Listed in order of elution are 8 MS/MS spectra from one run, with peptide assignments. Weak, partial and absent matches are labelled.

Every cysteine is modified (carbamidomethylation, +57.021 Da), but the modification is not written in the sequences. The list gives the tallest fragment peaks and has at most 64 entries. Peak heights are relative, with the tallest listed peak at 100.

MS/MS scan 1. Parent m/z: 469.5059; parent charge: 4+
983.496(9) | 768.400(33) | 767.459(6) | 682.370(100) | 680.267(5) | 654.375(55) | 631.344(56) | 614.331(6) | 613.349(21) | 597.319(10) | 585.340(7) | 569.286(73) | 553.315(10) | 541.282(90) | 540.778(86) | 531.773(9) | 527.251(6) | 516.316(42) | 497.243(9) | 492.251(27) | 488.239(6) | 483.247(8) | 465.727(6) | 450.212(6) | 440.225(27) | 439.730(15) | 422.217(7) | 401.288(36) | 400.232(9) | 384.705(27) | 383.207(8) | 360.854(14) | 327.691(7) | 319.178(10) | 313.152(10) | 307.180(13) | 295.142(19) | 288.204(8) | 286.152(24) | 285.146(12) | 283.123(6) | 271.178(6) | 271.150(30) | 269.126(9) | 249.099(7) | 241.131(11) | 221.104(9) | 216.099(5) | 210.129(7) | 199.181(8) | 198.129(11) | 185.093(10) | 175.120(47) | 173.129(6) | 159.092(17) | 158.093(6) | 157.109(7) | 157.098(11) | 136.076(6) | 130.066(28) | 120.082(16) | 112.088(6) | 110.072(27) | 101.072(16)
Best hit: REPWLLPSQHN(+0.98)DIIR (secure)
Backbone bonds with an ion: 12 of 14; Precursor neutral mass: 1873.994 Da
Peak identities:
| m/z | ion |
|---|---|
| 101.072 | imm. Q |
| 110.072 | imm. H |
| 112.088 | imm. R-NH3 |
| 157.098 | int(PS-CO) |
| 157.109 | y1-H2O |
| 158.093 | y1-NH3 |
| 159.092 | imm. W |
| 175.120 | y1 |
| 185.093 | int(PS) |
| 216.099 | int(SQ) |
| 269.126 | b2-NH3 |
| 271.178 | y2-NH3 |
| 285.146 | b4²⁺ |
| 286.152 | b2 |
| 288.204 | y2 |
| 295.142 | int(PSQ-H2O) |
| 313.152 | int(PSQ) |
| 360.854 | y9³⁺ |
| 383.207 | b3 |
| 384.705 | y6²⁺ |
| 401.288 | y3 |
| 439.730 | y7-H2O²⁺ |
| 440.225 | y7-NH3²⁺ |
| 450.212 | int(PSQH) |
| 483.247 | y8-H2O²⁺ |
| 492.251 | y8²⁺ |
| 516.316 | y4 |
| 531.773 | y9-H2O²⁺ |
| 540.778 | y9²⁺ |
| 541.282 | y9²⁺ M+1 |
| 569.286 | b4 |
| 597.319 | y10²⁺ |
| 631.344 | y5 |
| 654.375 | a5 |
| 680.267 | int(PSQHN(+0.98)D) |
| 682.370 | b5 |
| 768.400 | y6 |
| 983.496 | y8 |

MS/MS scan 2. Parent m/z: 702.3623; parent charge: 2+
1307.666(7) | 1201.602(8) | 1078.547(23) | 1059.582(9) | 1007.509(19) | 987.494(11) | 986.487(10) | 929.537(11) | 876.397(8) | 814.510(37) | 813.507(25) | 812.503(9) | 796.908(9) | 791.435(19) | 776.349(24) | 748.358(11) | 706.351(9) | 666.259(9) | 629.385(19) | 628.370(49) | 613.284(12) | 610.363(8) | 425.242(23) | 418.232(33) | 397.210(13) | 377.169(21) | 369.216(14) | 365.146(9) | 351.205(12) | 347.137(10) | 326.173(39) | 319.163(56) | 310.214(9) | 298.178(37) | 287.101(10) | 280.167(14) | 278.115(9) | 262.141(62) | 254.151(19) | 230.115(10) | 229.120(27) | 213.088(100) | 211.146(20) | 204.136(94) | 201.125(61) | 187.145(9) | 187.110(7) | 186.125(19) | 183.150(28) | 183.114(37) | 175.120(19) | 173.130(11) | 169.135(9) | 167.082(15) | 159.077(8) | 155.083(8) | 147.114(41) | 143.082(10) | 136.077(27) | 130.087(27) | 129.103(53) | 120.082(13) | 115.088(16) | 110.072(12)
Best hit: PN(+0.98)LASEYPIVDGK (secure)
Backbone bonds with an ion: 9 of 12; Precursor neutral mass: 1402.710 Da
Peak identities:
| m/z | ion |
|---|---|
| 129.103 | y1-H2O |
| 130.087 | y1-NH3 |
| 136.077 | imm. Y |
| 147.114 | y1 |
| 159.077 | int(AS) |
| 183.150 | int(PI-CO) |
| 186.125 | y2-H2O |
| 187.110 | y2-NH3 |
| 201.125 | int(N(+0.98)L-CO) |
| 204.136 | y2 |
| 211.146 | int(PI) |
| 213.088 | b2 |
| 229.120 | int(N(+0.98)L) |
| 298.178 | a3 |
| 310.214 | int(PIV) |
| 319.163 | y3 |
| 326.173 | b3 |
| 369.216 | a4 |
| 397.210 | b4 |
| 418.232 | y4 |
| 425.242 | int(PIVD) |
| 610.363 | y6-H2O |
| 613.284 | b6 |
| 628.370 | y6 |
| 748.358 | a7 |
| 776.349 | b7 |
| 791.435 | y7 |
| 986.487 | b9 |
| 987.494 | b9 M+1 |
| 1007.509 | y9 |
| 1078.547 | y10 |

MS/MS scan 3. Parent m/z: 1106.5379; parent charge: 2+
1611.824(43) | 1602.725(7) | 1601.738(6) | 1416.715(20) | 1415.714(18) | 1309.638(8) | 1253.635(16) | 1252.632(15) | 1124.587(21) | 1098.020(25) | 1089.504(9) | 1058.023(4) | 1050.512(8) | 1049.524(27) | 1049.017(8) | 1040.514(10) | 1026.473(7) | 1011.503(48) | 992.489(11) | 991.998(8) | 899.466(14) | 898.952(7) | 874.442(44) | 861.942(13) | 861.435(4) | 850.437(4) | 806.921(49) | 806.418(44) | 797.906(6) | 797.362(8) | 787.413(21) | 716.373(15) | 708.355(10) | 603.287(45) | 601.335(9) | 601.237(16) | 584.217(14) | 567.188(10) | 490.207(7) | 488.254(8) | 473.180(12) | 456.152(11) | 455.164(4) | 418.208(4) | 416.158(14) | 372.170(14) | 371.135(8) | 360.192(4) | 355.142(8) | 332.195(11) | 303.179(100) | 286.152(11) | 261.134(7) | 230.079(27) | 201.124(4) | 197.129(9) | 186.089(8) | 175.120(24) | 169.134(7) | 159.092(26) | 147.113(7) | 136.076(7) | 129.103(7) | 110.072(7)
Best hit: NN(+0.98)WGQPVYQLHSAIGQDQR (uncertain); or N(+0.98)NWGQPVYQLHSAIGQDQR (uncertain)
Precursor neutral mass: 2211.061 Da
Peak identities under the best match:
| m/z | ion |
|---|---|
| 110.072 | imm. H |
| 136.076 | imm. Y |
| 159.092 | imm. W |
| 169.134 | int(PV-CO) |
| 175.120 | y1 |
| 186.089 | int(GQ) |
| 197.129 | int(PV) |
| 230.079 | b2 |
| 286.152 | y2-NH3 |
| 303.179 | y2 |
| 360.192 | int(PVY) |
| 372.170 | int(WGQ) |
| 416.158 | b3 |
| 418.208 | y3 |
| 455.164 | b4-H2O |
| 456.152 | b4-NH3 |
| 473.180 | b4 |
| 488.254 | int(QPVY) |
| 584.217 | b5-NH3 |
| 601.237 | b5 |
| 601.335 | int(PVYQL) |
| 603.287 | y5 |
| 708.355 | y12²⁺ |
| 716.373 | y6 |
| 787.413 | y7 |
| 797.362 | b7 |
| 797.906 | y14-NH3²⁺ |
| 806.418 | y14²⁺ |
| 806.921 | y14²⁺ M+1 |
| 861.435 | y15-H2O²⁺ |
| 861.942 | y15-NH3²⁺ |
| 874.442 | y8 |
| 898.952 | y16²⁺ |
| 991.998 | y17²⁺ |
| 1011.503 | y9 |
| 1040.514 | y18-H2O²⁺ |
| 1049.524 | y18²⁺ |
| 1098.020 | p-NH3²⁺ |
| 1124.587 | y10 |
| 1252.632 | y11 |
| 1253.635 | y11 M+1 |
| 1415.714 | y12 |
| 1416.715 | y12 M+1 |
| 1611.824 | y14 |

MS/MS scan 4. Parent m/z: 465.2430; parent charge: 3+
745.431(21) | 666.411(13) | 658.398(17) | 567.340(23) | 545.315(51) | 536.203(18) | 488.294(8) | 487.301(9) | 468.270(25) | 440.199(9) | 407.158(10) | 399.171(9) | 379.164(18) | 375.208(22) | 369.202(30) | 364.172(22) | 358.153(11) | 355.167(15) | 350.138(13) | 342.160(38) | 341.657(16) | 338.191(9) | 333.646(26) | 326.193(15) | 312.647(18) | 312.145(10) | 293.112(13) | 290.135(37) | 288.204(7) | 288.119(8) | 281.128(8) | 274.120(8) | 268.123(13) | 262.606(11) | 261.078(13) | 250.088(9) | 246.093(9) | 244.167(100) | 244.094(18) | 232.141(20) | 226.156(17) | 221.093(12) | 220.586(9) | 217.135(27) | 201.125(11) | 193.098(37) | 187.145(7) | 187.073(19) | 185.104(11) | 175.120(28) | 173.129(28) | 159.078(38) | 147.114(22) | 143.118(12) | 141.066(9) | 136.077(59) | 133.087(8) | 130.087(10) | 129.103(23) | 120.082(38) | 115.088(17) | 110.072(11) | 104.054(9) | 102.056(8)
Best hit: DAGYEISLGLMPK (secure)
Backbone bonds with an ion: 11 of 12; Precursor neutral mass: 1392.707 Da
Peak identities:
| m/z | ion |
|---|---|
| 102.056 | imm. E |
| 104.054 | imm. M |
| 129.103 | y1-H2O |
| 130.087 | y1-NH3 |
| 136.077 | imm. Y |
| 147.114 | y1 |
| 159.078 | a2 |
| 187.073 | b2 |
| 226.156 | y2-H2O |
| 244.094 | b3 |
| 244.167 | y2 |
| 350.138 | int(GYE) |
| 375.208 | y3 |
| 379.164 | a4 |
| 407.158 | b4 |
| 488.294 | y4 |
| 536.203 | b5 |
| 545.315 | y5 |
| 658.398 | y6 |
| 745.431 | y7 |

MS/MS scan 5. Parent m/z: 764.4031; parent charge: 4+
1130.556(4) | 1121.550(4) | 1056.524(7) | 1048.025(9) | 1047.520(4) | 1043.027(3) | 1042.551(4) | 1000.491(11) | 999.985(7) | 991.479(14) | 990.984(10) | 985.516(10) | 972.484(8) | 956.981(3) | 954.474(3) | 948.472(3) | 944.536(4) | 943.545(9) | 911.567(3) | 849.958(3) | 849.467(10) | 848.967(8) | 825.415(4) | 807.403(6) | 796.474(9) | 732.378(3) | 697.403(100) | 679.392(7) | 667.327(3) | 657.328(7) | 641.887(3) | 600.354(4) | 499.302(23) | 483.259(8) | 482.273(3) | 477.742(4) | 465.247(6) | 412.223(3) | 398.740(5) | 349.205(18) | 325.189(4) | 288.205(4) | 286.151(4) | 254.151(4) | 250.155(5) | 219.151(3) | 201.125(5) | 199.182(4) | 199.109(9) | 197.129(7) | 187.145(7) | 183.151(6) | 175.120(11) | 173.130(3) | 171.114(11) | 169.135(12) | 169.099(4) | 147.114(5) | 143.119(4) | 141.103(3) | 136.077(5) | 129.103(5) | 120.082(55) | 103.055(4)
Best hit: APVGSAPGTSFLGSEPARDNSLFVPTPVQR (secure)
Backbone bonds with an ion: 15 of 29; Precursor neutral mass: 3053.583 Da
Peak identities:
| m/z | ion |
|---|---|
| 120.082 | imm. F |
| 141.103 | a2 |
| 143.119 | int(LG-CO) |
| 169.099 | b2 |
| 169.135 | int(PV-CO) |
| 171.114 | int(LG) |
| 173.130 | int(SL-CO) |
| 175.120 | y1 |
| 197.129 | int(PV) |
| 199.109 | int(PT) |
| 201.125 | int(SL) |
| 250.155 | y4²⁺ |
| 254.151 | int(PVG) |
| 286.151 | y2-NH3 |
| 325.189 | b4 |
| 349.205 | y6²⁺ |
| 398.740 | y7²⁺ |
| 412.223 | b5 |
| 465.247 | b6-H2O |
| 482.273 | y4-NH3 |
| 483.259 | b6 |
| 499.302 | y4 |
| 600.354 | y5 |
| 679.392 | y6-H2O |
| 697.403 | y6 |
| 796.474 | y7 |
| 807.403 | b10-H2O |
| 825.415 | b10 |
| 848.967 | y15²⁺ |
| 849.467 | y15²⁺ M+1 |
| 943.545 | y8 |
| 954.474 | b11-H2O |
| 972.484 | b11 |
| 985.516 | y18²⁺ |
| 990.984 | b21-H2O²⁺ |
| 991.479 | b21-NH3²⁺ |
| 999.985 | b21²⁺ |
| 1000.491 | b21²⁺ M+1 |
| 1047.520 | b22-H2O²⁺ |
| 1048.025 | b22-NH3²⁺ |
| 1056.524 | b22²⁺ |
| 1121.550 | b23-NH3²⁺ |

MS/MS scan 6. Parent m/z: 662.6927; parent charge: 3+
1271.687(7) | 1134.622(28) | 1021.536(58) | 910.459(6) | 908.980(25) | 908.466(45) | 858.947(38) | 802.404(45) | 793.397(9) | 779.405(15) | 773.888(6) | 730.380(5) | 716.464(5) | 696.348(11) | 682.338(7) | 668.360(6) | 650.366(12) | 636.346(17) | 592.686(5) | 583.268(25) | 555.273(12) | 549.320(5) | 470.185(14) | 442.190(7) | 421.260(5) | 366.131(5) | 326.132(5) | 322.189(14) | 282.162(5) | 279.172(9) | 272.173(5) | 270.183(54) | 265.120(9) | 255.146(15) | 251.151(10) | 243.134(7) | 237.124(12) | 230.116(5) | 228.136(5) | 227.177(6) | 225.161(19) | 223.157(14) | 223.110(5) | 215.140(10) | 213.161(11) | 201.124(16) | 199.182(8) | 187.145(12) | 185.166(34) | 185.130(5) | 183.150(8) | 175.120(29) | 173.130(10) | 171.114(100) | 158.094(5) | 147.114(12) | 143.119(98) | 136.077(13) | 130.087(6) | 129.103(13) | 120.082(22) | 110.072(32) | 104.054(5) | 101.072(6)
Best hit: AVVLGSGMHIIEETQVFR (secure)
Backbone bonds with an ion: 14 of 17; Precursor neutral mass: 1985.056 Da
Peak identities:
| m/z | ion |
|---|---|
| 101.072 | imm. Q |
| 104.054 | imm. M |
| 110.072 | imm. H |
| 120.082 | imm. F |
| 143.119 | a2 |
| 158.094 | y1-NH3 |
| 171.114 | b2 |
| 175.120 | y1 |
| 185.166 | int(VL-CO) |
| 199.182 | int(II-CO) |
| 213.161 | int(VL) |
| 215.140 | int(IE-CO) |
| 223.157 | int(HI-CO) |
| 227.177 | int(II) |
| 228.136 | int(QV) |
| 230.116 | int(TQ) |
| 243.134 | int(IE) |
| 251.151 | int(HI) |
| 270.183 | b3 |
| 322.189 | y2 |
| 326.132 | int(GMH) |
| 421.260 | y3 |
| 549.320 | y4 |
| 636.346 | y10²⁺ |
| 650.366 | y5 |
| 730.380 | y12²⁺ |
| 773.888 | y13²⁺ |
| 779.405 | y6 |
| 793.397 | y14-H2O²⁺ |
| 802.404 | y14²⁺ |
| 858.947 | y15²⁺ |
| 1021.536 | y8 |
| 1134.622 | y9 |
| 1271.687 | y10 |

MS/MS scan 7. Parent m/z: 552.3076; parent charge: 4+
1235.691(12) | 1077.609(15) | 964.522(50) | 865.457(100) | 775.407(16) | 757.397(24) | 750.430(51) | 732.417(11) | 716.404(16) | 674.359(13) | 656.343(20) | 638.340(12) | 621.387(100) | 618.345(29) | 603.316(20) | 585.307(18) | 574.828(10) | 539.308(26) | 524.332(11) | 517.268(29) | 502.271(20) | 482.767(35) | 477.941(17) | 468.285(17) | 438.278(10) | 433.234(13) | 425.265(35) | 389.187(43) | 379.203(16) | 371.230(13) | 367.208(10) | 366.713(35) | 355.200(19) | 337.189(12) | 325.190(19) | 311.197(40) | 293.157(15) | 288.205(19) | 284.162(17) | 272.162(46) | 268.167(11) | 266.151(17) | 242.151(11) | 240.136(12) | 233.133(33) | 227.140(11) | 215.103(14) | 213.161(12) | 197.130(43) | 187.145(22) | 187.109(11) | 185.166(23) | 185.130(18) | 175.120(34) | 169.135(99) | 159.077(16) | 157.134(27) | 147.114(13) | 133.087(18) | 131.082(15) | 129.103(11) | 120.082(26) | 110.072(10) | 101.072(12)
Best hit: M(+15.99)IQLTATPVSALVDEPVHIR (secure)
Backbone bonds with an ion: 16 of 19; Precursor neutral mass: 2205.201 Da
Peak identities:
| m/z | ion |
|---|---|
| 101.072 | imm. Q |
| 110.072 | imm. H |
| 131.082 | int(SA-CO) |
| 157.134 | int(AL-CO) |
| 159.077 | int(SA) |
| 175.120 | y1 |
| 185.130 | int(AL) |
| 185.166 | int(LV-CO) |
| 187.109 | int(VS) |
| 197.130 | b2-CH4SO |
| 213.161 | int(LV) |
| 215.103 | int(VD) |
| 233.133 | a2 |
| 242.151 | int(IQ) |
| 266.151 | int(PVS-H2O) |
| 272.162 | int(SAL) |
| 284.162 | int(PVS) |
| 288.205 | y2 |
| 311.197 | y5²⁺ |
| 325.190 | b3-CH4SO |
| 355.200 | int(PVSA) |
| 366.713 | y6-H2O²⁺ |
| 367.208 | y6-NH3²⁺ |
| 371.230 | int(VSAL) |
| 389.187 | b3 |
| 425.265 | y3 |
| 433.234 | y7²⁺ |
| 468.285 | int(PVSAL) |
| 477.941 | y13³⁺ |
| 482.767 | y8²⁺ |
| 502.271 | b4 |
| 524.332 | y4 |
| 539.308 | y9²⁺ |
| 574.828 | y10²⁺ |
| 585.307 | b5-H2O |
| 603.316 | b5 |
| 618.345 | y11²⁺ |
| 621.387 | y5 |
| 656.343 | b6-H2O |
| 674.359 | b6 |
| 716.404 | y13²⁺ |
| 732.417 | y6-H2O |
| 750.430 | y6 |
| 757.397 | b7-H2O |
| 775.407 | b7 |
| 865.457 | y7 |
| 964.522 | y8 |
| 1077.609 | y9 |
| 1235.691 | y11 |

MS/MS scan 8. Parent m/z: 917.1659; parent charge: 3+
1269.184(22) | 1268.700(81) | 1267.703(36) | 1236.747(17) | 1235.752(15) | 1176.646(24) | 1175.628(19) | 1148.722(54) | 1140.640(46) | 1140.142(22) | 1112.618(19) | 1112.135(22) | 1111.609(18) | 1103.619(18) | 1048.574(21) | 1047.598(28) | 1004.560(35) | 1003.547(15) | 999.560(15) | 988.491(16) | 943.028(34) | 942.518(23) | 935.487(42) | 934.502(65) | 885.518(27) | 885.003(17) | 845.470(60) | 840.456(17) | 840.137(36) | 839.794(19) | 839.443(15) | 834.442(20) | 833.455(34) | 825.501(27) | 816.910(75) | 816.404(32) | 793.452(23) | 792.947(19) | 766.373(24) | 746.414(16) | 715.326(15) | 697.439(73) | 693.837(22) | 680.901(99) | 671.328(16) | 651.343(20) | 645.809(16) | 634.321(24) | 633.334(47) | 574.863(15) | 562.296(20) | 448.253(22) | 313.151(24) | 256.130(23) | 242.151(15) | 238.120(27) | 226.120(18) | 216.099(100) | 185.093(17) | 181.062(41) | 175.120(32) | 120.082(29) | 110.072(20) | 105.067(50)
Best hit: SQPSAGPQLN(+0.98)ALPDHSPLLQPGLAALR (probable); or SQPSAGPQ(+0.98)LNALPDHSPLLQPGLAALR (outside chance)
Backbone bonds with an ion: 12 of 26; Precursor neutral mass: 2748.476 Da
Peak identities under the best match:
| m/z | ion |
|---|---|
| 110.072 | imm. H |
| 175.120 | y1 |
| 216.099 | b2 |
| 226.120 | int(AGP) |
| 238.120 | int(PSA-H2O) |
| 242.151 | int(GLA) |
| 256.130 | int(PSA) |
| 313.151 | b3 |
| 574.863 | y11²⁺ |
| 697.439 | y7 |
| 792.947 | y15²⁺ |
| 793.452 | y15²⁺ M+1 |
| 825.501 | y8 |
| 845.470 | y25³⁺ |
| 885.003 | y17²⁺ |
| 942.518 | y18²⁺ |
| 943.028 | y18²⁺ M+1 |
| 1111.609 | y21²⁺ |
| 1140.142 | y22²⁺ |
| 1140.640 | y22²⁺ M+1 |
| 1148.722 | y11 |
| 1235.752 | y12 |
| 1236.747 | y12 M+1 |
| 1267.703 | y25²⁺ |

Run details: Sample from Homo sapiens. Experimental condition: method: Q Exactive, LC-MS/MS. The protease here was trypsin. Fragmentation = HCD.